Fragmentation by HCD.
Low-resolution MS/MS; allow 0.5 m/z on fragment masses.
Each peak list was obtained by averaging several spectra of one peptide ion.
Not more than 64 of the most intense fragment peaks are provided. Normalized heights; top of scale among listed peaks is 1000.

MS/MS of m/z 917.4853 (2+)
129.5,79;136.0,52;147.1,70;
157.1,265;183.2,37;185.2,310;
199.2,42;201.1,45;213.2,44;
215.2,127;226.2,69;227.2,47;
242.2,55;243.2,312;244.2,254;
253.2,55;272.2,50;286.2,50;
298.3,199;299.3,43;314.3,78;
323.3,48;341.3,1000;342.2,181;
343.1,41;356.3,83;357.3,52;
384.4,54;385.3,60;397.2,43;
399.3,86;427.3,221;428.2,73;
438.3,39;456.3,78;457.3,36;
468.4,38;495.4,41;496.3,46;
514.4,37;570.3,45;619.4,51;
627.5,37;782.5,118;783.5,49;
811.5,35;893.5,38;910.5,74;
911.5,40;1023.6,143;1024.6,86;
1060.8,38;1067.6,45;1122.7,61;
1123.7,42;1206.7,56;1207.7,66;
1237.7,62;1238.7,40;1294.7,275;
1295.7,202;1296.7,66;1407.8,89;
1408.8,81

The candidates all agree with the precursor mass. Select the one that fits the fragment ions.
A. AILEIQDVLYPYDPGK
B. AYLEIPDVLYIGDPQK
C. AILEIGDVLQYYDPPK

Choice C (AILEIGDVLQYYDPPK). Matched fragment ions of the b and y series: 7 for A, 1 for B and 16 for C.

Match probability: 0.99
Labelled peaks:
ion	m/z
immonium Y	136.0
y1	147.1
a2	157.1
b2	185.2
y2-H2O	226.2
y2	244.2
b3	298.3
y3-H2O	323.3
y3	341.3
a4	399.3
b4	427.3
b4 isotope	428.2
y4-H2O	438.3
y4	456.3
y5	619.4
y6	782.5
b8	811.5
y7-NH3	893.5
y7	910.5
y7 isotope	911.5
y8	1023.6
y8 isotope	1024.6
y9	1122.7
y9 isotope	1123.7
y10	1237.7
y10 isotope	1238.7
y11	1294.7
y11 isotope	1295.7
y12	1407.8
y12 isotope	1408.8